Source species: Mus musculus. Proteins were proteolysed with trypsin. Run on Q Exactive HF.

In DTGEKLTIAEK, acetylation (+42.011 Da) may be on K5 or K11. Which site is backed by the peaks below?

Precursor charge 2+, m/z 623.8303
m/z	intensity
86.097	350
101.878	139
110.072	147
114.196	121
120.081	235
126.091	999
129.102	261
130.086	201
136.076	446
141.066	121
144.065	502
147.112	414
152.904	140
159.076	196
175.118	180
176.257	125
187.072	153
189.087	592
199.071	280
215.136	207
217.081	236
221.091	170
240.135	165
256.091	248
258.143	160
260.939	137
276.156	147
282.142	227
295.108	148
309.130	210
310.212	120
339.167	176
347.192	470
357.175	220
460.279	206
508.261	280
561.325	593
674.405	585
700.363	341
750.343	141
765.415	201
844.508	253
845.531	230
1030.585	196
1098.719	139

The ion evidence from y3 at 347.192, y5 at 561.325 and y6 at 674.405 matches a modified K5 and not a modification on K11. The modification is located at K5, i.e. DTGEK[Acetyl]LTIAEK.

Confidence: 99%
Peak labels: 86.097 = immonium L/I, 126.091 = immonium K(ac)-NH3, 129.102 = y1-H2O, 130.086 = y1-NH3, 141.066 = internal TG-H2O, 147.112 = y1, 159.076 = internal TG, 187.072 = internal GE, 189.087 = a2, 199.071 = b2-H2O, 217.081 = b2, 256.091 = b3-H2O, 258.143 = y2-H2O, 276.156 = y2, 339.167 = internal GEK[Acetyl]-H2O, 347.192 = y3, 357.175 = internal GEK[Acetyl], 460.279 = y4, 561.325 = y5, 674.405 = y6, 844.508 = y7, 1030.585 = y9